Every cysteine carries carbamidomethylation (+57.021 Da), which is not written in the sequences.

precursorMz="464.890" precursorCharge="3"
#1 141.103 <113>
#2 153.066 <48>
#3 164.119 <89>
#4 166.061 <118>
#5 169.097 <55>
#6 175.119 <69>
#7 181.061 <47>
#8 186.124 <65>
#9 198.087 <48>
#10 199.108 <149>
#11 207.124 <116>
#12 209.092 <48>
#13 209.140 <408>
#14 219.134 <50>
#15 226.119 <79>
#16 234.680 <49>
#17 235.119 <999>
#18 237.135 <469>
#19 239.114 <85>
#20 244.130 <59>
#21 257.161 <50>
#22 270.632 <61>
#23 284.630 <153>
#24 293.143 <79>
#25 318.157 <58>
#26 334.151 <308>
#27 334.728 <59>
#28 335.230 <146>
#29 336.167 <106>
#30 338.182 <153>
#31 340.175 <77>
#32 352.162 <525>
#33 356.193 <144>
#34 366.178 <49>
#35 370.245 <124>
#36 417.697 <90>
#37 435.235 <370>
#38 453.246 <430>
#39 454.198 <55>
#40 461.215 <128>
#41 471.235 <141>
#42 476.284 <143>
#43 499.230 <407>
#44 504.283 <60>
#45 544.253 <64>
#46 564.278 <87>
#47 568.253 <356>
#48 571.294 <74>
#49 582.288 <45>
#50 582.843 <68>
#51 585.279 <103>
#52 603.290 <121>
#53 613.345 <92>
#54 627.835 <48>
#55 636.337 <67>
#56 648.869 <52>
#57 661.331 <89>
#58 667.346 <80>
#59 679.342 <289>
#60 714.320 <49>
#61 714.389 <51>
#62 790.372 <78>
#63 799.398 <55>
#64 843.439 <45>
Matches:
  HVDFSQPEPHTV - 99%
PTMs: none
Formula: C62H89N17O20
Monoisotopic mass: 1391.6470 Da
Share of listed intensity explained: 69%
Protein: Semaphorin-7A (Sema7a, Q9QUR8)
Position in protein: 63-74
Protein's organism: Mus musculus
Precursor neutral mass: 1391.648 Da
Annotated peaks:
- 207.124: int PH-28
- 209.140: a2
- 219.134: y2
- 226.119: int QP
- 235.119: int PH
- 237.135: b2
- 239.114: int HT
- 284.630: b5-18(2+)
- 318.157: int PHT-18
- 334.151: b3-18
- 336.167: int PHT
- 338.182: y3-18
- 340.175: y6(2+)
- 352.162: b3
- 356.193: y3
- 435.235: y4-18
- 453.246: y4
- 461.215: int PEPH
- 471.235: a4
- 499.230: b4
- 564.278: y5-18
- 568.253: b5-18
- 582.288: y5
- 661.331: y6-18
- 679.342: y6
- 714.320: b6
- 790.372: y7-17

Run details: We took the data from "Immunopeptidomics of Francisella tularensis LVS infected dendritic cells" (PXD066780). Protease: none. Spectra were acquired on Q Exactive.